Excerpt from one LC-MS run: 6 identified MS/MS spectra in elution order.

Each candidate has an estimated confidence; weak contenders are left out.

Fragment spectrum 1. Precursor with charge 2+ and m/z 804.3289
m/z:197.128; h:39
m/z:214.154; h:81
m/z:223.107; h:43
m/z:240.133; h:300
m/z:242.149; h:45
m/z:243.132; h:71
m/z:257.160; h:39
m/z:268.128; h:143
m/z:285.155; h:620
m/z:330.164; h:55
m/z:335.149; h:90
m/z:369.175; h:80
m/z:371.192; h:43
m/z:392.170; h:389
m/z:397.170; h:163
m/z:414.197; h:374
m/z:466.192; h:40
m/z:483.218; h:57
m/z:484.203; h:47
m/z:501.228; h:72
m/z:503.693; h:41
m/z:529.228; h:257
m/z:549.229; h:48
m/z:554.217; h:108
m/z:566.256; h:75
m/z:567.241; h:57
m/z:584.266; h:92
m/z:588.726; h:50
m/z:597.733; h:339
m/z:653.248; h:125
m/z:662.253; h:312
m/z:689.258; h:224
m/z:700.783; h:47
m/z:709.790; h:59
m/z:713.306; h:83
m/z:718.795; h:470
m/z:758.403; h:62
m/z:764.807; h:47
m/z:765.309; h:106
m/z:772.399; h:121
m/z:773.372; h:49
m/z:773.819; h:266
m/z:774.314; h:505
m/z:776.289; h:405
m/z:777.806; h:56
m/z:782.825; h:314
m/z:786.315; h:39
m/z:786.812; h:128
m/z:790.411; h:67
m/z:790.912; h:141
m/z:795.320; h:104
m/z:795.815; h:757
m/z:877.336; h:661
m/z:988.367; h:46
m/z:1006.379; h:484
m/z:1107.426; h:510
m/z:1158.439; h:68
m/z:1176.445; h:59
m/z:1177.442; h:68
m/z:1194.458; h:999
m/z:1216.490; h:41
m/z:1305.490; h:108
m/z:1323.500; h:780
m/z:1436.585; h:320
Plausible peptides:
#1 [Carbamyl]-QIESTETSC[Carbamidomethyl]HGC[Carbamidomethyl]R (99%)
Modifications: carbamylation on the N-terminus, carbamidomethylation on C9 and carbamidomethylation on C12
Mass error: -2.0 ppm
Protein: E3 ubiquitin-protein ligase RNF114 (RNF114, Q9Y508)
Precursor neutral mass: 1606.643 Da
Explained peaks:
  335.149 y2
  392.170 y3
  529.228 y4
  689.258 y5
  776.289 y6
  877.336 y7
  1006.379 y8
  503.693 y8^2
  1107.426 y9
  554.217 y9^2
  1194.458 y10
  597.733 y10^2
  1323.500 y11
  662.253 y11^2
  1436.585 y12
  718.795 y12^2
  285.155 b2
  414.197 b3
  501.228 b4
  1216.490 b10
  988.367 y8-18
  1176.445 y10-18
  1177.442 y10-17
  588.726 y10-18^2
  1305.490 y11-18
  653.248 y11-18^2
  709.790 y12-18^2
  268.128 b2-17
  397.170 b3-17
  483.218 b4-18
  484.203 b4-17
  584.266 b5-18
  713.306 b6-18
  257.160 a2
  795.320 parent-18^2
  795.815 parent-17^2
  243.132 int(IE)
  330.164 int(IES)

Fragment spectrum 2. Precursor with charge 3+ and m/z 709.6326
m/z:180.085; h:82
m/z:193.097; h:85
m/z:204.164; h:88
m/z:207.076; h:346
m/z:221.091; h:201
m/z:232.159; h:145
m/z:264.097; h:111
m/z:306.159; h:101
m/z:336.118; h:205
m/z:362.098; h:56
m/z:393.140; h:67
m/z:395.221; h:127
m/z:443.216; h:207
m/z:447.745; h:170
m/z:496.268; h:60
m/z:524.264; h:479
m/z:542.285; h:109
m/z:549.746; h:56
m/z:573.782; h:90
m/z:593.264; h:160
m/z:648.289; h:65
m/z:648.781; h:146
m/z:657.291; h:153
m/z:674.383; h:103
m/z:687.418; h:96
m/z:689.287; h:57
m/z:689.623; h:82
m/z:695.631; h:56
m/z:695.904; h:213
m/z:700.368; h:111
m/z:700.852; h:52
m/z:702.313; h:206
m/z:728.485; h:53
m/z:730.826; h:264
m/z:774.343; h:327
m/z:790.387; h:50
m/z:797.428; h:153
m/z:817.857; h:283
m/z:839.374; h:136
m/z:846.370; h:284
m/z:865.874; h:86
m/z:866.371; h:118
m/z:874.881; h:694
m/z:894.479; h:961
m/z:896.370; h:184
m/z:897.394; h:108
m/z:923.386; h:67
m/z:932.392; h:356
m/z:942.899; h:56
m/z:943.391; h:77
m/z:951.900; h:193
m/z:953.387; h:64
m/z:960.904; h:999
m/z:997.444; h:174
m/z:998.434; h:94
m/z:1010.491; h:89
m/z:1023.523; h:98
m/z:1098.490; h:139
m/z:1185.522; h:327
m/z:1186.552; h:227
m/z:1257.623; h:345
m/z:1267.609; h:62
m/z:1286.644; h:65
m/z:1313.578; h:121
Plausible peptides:
#1 [Carbamyl]-YGDGGSSFQSTTGHC[Carbamidomethyl]VHMR (99%)
Modifications: carbamylation on the N-terminus and carbamidomethylation on C15
Mass error: +3.1 ppm
Protein: Heterogeneous nuclear ribonucleoprotein H2 (HNRNPH2, P55795)
Precursor neutral mass: 2125.876 Da
Explained peaks:
  306.159 y2
  443.216 y3
  542.285 y4
  702.313 y5
  839.374 y6
  997.444 y8
  1098.490 y9
  549.746 y9^2
  1185.522 y10
  593.264 y10^2
  1313.578 y11
  657.291 y11^2
  730.826 y12^2
  774.343 y13^2
  817.857 y14^2
  846.370 y15^2
  874.881 y16^2
  932.392 y17^2
  960.904 y18^2
  207.076 b1
  264.097 b2
  648.289 y11-18^2
  648.781 y11-17^2
  865.874 y16-18^2
  866.371 y16-17^2
  923.386 y17-18^2
  951.900 y18-18^2

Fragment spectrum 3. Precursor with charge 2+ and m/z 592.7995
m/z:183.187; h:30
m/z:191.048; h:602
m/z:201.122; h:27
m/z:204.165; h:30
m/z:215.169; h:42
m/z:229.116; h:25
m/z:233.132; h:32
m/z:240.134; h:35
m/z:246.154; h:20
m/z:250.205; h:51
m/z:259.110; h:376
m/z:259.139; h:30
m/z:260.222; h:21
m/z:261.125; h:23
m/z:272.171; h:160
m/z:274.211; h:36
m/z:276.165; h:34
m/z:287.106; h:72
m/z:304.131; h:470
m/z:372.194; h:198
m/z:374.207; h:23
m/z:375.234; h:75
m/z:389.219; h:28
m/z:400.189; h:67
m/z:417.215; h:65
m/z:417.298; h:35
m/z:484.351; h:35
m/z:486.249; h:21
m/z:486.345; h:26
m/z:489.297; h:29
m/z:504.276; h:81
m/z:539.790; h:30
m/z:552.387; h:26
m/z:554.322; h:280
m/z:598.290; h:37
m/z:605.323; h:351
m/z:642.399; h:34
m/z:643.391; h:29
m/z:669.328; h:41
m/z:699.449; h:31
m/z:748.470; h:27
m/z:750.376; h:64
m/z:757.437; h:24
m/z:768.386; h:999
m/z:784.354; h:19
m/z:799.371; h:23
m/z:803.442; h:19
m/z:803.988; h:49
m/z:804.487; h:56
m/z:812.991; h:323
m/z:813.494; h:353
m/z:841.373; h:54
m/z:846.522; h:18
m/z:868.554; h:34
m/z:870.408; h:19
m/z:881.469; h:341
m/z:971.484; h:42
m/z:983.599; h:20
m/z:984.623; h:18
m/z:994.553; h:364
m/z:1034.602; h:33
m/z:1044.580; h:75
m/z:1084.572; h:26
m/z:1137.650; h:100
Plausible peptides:
#1 [Carbamyl]-M[Oxidation]LLYTEVTR (99%)
Modifications: carbamylation on the N-terminus and oxidation on M1
Mass error: -5.3 ppm
Precursor neutral mass: 1183.584 Da
Explained peaks:
  276.165 y2
  375.234 y3
  504.276 y4
  605.323 y5
  768.386 y6
  881.469 y7
  994.553 y8
  191.048 b1
  304.131 b2
  417.215 b3
  259.139 y2-17
  750.376 y6-18
  240.134 b2-64
  389.219 a3
  201.122 int(VT)
  229.116 int(EV)

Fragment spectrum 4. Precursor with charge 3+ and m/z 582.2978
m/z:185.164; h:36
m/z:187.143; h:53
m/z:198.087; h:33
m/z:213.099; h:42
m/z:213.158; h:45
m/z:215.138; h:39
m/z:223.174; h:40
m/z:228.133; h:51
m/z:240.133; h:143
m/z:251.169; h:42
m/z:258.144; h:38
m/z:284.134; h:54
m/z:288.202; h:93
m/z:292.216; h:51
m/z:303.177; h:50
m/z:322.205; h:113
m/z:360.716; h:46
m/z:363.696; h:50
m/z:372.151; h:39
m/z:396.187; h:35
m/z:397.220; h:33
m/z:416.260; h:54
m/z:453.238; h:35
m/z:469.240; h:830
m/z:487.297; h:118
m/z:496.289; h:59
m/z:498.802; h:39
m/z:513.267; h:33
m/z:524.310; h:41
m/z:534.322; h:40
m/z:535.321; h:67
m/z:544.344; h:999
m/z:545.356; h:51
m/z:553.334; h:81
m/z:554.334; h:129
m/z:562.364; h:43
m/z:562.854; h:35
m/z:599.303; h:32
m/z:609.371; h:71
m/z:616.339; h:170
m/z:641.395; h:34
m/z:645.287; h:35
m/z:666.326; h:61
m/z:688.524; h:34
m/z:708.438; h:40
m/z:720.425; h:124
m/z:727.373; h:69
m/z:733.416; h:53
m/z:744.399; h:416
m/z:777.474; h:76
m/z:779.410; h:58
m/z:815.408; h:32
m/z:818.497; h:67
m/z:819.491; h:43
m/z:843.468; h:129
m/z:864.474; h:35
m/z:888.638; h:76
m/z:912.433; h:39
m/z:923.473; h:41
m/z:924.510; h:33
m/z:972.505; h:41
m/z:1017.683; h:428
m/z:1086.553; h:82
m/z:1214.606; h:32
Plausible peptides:
#1 [Carbamyl]-TLSSVQNEVQEALQR (99%)
Modifications: carbamylation on the N-terminus
Mass error: -2.0 ppm
Protein: Nucleoprotein TPR (TPR, P12270)
Precursor neutral mass: 1743.872 Da
Explained peaks:
  303.177 y2
  416.260 y3
  487.297 y4
  616.339 y5
  744.399 y6
  843.468 y7
  972.505 y8
  1086.553 y9
  1214.606 y10
  258.144 b2
  727.373 y6-17
  363.696 y6-18^2
  240.133 b2-18
  513.267 b5-18
  372.151 int(QNE)

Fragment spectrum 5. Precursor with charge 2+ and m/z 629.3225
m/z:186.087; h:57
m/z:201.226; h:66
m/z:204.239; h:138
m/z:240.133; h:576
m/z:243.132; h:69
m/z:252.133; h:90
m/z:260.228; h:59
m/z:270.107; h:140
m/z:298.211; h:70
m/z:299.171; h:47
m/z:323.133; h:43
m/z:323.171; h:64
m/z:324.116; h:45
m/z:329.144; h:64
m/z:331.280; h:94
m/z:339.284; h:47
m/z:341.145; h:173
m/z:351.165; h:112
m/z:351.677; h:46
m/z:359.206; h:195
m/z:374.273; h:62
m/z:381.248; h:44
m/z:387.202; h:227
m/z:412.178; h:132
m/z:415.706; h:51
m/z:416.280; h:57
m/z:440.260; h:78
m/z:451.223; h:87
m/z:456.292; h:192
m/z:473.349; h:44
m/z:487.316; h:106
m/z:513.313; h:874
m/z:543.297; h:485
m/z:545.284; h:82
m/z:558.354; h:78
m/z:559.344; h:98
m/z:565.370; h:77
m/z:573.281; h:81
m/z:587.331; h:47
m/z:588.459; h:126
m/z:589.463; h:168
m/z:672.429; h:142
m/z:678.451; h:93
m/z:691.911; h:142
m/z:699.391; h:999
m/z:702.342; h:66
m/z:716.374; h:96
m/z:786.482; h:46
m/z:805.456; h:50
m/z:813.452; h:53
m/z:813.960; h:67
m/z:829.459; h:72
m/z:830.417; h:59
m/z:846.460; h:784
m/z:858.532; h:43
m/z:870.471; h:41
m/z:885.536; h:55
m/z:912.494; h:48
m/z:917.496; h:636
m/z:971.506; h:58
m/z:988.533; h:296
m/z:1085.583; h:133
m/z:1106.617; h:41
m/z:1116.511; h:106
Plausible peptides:
#1 [Carbamyl]-EPAAFWGPLAR (99%)
Modifications: carbamylation on the N-terminus
Mass error: +0.2 ppm
Protein: Acetyl-coenzyme A synthetase 2-like, mitochondrial (ACSS1, Q9NUB1)
Precursor neutral mass: 1256.630 Da
Explained peaks:
  456.292 y4
  513.313 y5
  699.391 y6
  846.460 y7
  917.496 y8
  988.533 y9
  1085.583 y10
  543.297 y10^2
  270.107 b2
  341.145 b3
  412.178 b4
  971.506 y9-17
  323.133 b3-18
  240.133 int(PAA)
  387.202 int(PAAF)
  573.281 int(PAAFW)

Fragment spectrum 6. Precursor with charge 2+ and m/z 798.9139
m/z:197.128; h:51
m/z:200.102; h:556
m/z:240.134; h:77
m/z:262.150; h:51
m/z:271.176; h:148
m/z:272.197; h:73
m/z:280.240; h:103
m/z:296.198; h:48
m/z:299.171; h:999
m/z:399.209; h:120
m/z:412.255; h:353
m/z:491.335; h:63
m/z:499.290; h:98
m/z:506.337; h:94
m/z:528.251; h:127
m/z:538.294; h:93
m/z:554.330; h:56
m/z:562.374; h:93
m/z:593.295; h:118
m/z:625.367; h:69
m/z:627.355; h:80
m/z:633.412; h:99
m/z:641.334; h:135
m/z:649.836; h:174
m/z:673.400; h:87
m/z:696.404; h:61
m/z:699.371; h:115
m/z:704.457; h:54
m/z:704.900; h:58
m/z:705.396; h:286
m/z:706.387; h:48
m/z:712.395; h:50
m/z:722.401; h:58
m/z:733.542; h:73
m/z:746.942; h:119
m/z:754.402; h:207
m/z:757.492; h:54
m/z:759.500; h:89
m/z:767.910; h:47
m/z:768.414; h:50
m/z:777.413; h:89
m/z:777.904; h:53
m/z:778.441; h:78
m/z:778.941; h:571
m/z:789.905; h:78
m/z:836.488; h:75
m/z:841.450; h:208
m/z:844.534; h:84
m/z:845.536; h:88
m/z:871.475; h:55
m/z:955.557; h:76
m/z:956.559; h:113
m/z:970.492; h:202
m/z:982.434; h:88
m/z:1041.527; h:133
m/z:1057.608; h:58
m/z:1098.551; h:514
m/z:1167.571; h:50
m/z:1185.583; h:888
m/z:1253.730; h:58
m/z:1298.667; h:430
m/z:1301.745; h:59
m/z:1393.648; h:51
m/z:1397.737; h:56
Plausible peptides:
#1 [Carbamyl]-GVVLSGAESLLEHSR (90%)
Modifications: carbamylation on the N-terminus
Mass error: -8.4 ppm
Protein: Uncharacterized protein KIAA1671 (KIAA1671, Q9BY89)
Precursor neutral mass: 1595.813 Da
Explained peaks:
  262.150 y2
  399.209 y3
  528.251 y4
  641.334 y5
  841.450 y7
  970.492 y8
  1041.527 y9
  1098.551 y10
  1185.583 y11
  593.295 y11^2
  1298.667 y12
  649.836 y12^2
  1397.737 y13
  699.371 y13^2
  200.102 b2
  299.171 b3
  412.255 b4
  499.290 b5
  1167.571 y11-18
  538.294 b6-18
  271.176 a3

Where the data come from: Origin (species): Homo sapiens. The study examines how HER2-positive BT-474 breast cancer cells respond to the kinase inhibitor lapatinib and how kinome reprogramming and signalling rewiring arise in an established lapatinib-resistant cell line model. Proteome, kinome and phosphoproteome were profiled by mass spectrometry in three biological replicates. Recorded for this sample: strain: BT-474; material: cultured breast cancer cells; extract: full proteome, hydrophilic strong anion exchange fractionation; fraction: 8. Digestion protease: trypsin. Spectra were acquired by HCD fragmentation.